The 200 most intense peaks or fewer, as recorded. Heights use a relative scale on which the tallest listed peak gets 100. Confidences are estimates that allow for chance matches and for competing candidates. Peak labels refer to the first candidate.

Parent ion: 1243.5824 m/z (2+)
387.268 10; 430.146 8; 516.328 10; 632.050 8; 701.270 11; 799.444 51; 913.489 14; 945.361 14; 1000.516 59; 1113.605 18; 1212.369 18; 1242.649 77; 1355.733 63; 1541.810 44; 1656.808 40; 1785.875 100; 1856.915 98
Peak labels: 387.268 y3, 701.270 b7, 799.444 y6, 913.489 y7, 1000.516 y8, 1113.605 y9, 1355.733 y11, 1541.810 y12, 1656.808 y13, 1785.875 y14, 1856.915 y15
Match: DGQEEAAEDWLELSNPWEIVR
Reliability: confident
Matched intensity: 79%; Bonds covered: 10 of 20; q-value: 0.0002; Neutral mass: 2485.150 Da

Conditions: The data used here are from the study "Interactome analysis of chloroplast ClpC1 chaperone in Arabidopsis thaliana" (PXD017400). Organism: Arabidopsis thaliana. The sample: material: rosette leaf, StrepTactin affinity eluate. Peptides were generated by digestion with trypsin. Mass spectrometer: Q Exactive.